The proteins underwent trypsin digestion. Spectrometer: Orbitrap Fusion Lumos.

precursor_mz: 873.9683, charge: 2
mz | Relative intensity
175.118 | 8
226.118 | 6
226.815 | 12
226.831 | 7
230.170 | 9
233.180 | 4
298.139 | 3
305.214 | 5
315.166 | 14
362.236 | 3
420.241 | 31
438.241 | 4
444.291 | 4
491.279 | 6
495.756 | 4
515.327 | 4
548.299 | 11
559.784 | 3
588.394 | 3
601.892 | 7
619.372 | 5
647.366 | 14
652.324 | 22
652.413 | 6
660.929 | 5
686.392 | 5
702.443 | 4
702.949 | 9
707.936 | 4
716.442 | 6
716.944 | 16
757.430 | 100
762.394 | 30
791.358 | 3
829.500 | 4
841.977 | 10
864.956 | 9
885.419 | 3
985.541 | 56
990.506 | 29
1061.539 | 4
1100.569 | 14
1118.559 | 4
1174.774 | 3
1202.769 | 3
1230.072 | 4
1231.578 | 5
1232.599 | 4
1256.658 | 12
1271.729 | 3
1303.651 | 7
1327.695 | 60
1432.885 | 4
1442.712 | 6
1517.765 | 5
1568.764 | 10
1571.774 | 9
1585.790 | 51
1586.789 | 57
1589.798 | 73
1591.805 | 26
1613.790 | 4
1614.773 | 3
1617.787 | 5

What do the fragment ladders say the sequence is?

With a charge of 2+, the precursor at m/z 873.9683 amounts to 1745.922 Da as a neutral molecule.

For the y series, read from the C-terminus and start from water plus a proton (19.018):
y1 175.118: +156.100 = R
y 444.291: +269.173 = possibly L/I + R
y 515.327: +71.036 = A
y 686.392: +171.065 = possibly G + N
y 757.430: +71.038 = A
y 985.541: +228.111 = possibly D + L/I, or E + V, or M + P
y 1100.569: +115.028 = D
y 1256.658: +156.089 = possibly R, or G + V
y 1327.695: +71.037 = A
From the end of the y ladder to the whole peptide (MH+): 419.23 = D with the terminal +304.21

Take a proton (1.007) as the start and read the b series from the N-terminus:
b1 420.241: +419.234 = D with the terminal +304.21
b2 491.279: +71.038 = A
b3 548.299: +57.020 = G
b4 647.366: +99.067 = V
b5 762.394: +115.028 = D
b7 990.506: +228.112 = possibly D + L/I, or E + V, or M + P
b8 1061.539: +71.033 = A
b9 1118.559: +57.020 = G
b10 1232.599: +114.040 = N
b11 1303.651: +71.052 = A

Partial sequence: (+304.21)-DAGVD<228.112>AGNA<269.173>R.

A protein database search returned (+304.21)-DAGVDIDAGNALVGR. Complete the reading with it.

Gap 228.112 -> ID (228.111)
Gap 269.173 -> LVG (269.174)
Its calculated mass is 1745.923 Da, and the precursor gives 1745.922.

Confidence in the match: 0.99
What each peak is: y1 at 175.118, intact tag at 305.214, b1 at 420.241, y4 at 444.291, b2 at 491.279, y5 at 515.327, b3 at 548.299, a4 at 619.372, b4 at 647.366, y7 at 686.392, y8 at 757.430, b5 at 762.394, precursor-H2O(2+) at 864.956, y10 at 985.541, b7 at 990.506, b8 at 1061.539, y11 at 1100.569, b9 at 1118.559, b10 at 1232.599, y13 at 1256.658, b11 at 1303.651, y14 at 1327.695